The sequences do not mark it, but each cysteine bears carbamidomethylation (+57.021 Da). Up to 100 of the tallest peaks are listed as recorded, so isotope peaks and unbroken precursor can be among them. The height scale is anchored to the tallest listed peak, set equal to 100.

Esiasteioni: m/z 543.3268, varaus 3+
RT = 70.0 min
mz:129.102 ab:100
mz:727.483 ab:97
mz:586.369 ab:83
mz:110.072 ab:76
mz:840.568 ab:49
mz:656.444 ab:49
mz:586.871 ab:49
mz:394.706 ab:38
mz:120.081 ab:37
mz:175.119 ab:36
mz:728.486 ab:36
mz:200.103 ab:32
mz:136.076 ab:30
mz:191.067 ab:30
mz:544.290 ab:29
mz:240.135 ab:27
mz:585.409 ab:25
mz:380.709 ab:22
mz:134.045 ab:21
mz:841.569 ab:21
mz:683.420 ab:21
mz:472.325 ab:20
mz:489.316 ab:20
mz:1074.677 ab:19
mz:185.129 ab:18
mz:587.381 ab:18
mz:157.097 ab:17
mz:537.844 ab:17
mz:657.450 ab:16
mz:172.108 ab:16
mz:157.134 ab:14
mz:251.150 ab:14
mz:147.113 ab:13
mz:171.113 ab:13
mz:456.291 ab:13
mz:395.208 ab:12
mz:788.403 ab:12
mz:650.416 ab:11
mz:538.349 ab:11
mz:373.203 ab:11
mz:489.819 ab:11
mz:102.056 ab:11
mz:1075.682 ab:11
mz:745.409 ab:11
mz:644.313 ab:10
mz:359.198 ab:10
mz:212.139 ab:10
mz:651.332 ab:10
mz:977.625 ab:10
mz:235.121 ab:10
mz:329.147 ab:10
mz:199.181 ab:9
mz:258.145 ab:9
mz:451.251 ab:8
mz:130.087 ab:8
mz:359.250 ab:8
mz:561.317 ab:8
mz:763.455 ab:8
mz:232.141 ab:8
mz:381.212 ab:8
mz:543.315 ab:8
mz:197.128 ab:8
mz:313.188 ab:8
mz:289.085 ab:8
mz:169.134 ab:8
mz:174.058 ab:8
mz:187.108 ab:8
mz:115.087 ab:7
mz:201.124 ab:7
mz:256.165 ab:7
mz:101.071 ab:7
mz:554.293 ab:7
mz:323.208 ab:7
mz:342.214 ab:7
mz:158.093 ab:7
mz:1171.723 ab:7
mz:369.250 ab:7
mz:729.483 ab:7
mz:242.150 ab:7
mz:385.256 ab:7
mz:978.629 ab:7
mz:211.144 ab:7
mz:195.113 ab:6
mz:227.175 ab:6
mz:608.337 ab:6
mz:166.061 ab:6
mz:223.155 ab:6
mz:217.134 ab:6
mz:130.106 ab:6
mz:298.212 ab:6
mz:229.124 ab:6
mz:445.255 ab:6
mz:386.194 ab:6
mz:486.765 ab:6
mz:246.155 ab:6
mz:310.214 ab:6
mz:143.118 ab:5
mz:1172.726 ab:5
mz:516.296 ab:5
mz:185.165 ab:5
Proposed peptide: [+43.0058]-GVEKPPHLAALILAR
Certainty: secure
PTMs: carbamylation on the N-terminus
Chemical formula: C74H126N22O19
Calculated mass: 1626.9570 Da
Mass error: +1.0 ppm
Observed mass: 1626.959 Da
Matched peaks: 175.119 [y1], 246.155 [y2], 472.325 [y4], 585.409 [y5], 656.444 [y6], 727.483 [y7], 840.568 [y8], 977.625 [y9], 489.316 [y9++], 1074.677 [y10], 537.844 [y10++], 1171.723 [y11], 586.369 [y11++], 650.416 [y12++], 200.103 [b2], 329.147 [b3], 229.124 [b4++], 554.293 [b5], 788.403 [b7], 394.706 [b7++], 451.251 [b8++], 486.765 [b9++], 158.093 [y1-NH3], 342.214 [y3-NH3], 386.194 [b7-NH3++], 172.108 [a2], 157.134 [int(LA-CO)], 185.129 [int(LA)], 195.113 [int(PP)], 199.181 [int(LI-CO)], 223.155 [int(HL-CO)], 227.175 [int(LI)], 235.121 [int(PH)], 240.135 [int(EK-H2O)], 251.150 [int(HL)], 256.165 [int(LAA)], 258.145 [int(EK)], 298.212 [int(ALI)], 323.208 [int(KPP)], 369.250 [int(LAAL)], 445.255 [int(PPHL)], 516.296 [int(PPHLA)], 102.056 [imm E], 110.072 [imm H], 395.208 [b7++ M+1], 489.819 [y9++ M+1], 538.349 [y10++ M+1], 586.871 [y11++ M+1], 657.450 [y6 M+1], 728.486 [y7 M+1], 729.483 [y7 M+2], 841.569 [y8 M+1], 978.629 [y9 M+1], 1075.682 [y10 M+1], 1172.726 [y11 M+1]

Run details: The sample was taken from Homo sapiens. The sample: material: liver tissue; method: LC-MS/MS, Q Exactive HF. The proteins had been digested by trypsin. The fragmentation method was HCD.